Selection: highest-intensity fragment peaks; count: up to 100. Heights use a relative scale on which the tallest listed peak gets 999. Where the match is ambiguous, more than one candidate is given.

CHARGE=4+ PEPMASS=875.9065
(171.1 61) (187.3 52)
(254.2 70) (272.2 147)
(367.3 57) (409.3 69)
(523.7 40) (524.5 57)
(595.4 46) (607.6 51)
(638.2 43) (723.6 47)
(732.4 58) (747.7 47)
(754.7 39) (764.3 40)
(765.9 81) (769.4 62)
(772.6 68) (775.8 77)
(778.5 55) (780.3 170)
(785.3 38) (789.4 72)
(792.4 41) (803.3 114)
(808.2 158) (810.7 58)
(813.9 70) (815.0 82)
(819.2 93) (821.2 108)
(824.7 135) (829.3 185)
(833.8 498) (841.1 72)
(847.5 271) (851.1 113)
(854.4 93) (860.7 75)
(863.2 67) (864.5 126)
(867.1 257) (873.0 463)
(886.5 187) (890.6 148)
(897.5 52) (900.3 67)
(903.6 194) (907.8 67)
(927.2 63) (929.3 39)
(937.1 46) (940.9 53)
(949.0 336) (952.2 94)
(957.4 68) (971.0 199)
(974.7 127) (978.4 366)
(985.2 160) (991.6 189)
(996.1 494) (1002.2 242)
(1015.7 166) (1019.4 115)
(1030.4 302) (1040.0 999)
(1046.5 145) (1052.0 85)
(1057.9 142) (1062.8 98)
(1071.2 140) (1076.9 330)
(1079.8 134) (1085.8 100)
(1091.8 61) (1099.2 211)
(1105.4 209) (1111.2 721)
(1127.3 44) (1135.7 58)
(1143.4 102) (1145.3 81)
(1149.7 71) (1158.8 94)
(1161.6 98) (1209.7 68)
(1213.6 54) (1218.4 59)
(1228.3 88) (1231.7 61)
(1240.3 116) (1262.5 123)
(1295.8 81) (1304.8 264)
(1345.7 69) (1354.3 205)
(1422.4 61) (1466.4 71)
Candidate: GITINASHVEYSTANRHYSHTDC(cam)PGHADYVK
Match probability: 0.99
Other candidates: -
Formula: C150H222N46O50S
Theoretical neutral mass: 3499.5964 Da
Matched intensity: 25%
Cleavages seen: 18 of 30
Precursor neutral mass: 3499.597 Da
Fragment ions:
m/z 409.3: y3
m/z 595.4: y5
m/z 732.4: y6
m/z 789.4: y7
m/z 886.5: y8
m/z 1046.5: y9
m/z 1161.6: y10
m/z 1262.5: y11
m/z 1158.8: y20++
m/z 1240.3: y21++
m/z 1304.8: y22++
m/z 1354.3: y23++
m/z 949.0: y24+++
m/z 1466.4: y25++
m/z 171.1: b2
m/z 272.2: b3
m/z 780.3: b15++
m/z 1052.0: b19++
m/z 1228.3: b22++
m/z 819.2: b22+++
m/z 1295.8: y22-H2O++
m/z 254.2: b3-H2O
m/z 1111.2: y29+++ or b20-H2O++

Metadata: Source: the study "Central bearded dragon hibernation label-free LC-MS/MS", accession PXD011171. In terms of species, the sample is from Pogona vitticeps. Proteolysis was carried out with trypsin. The mass spectrometer was Orbitrap Fusion Lumos. The fragment scans are low resolution (about ±0.5 m/z).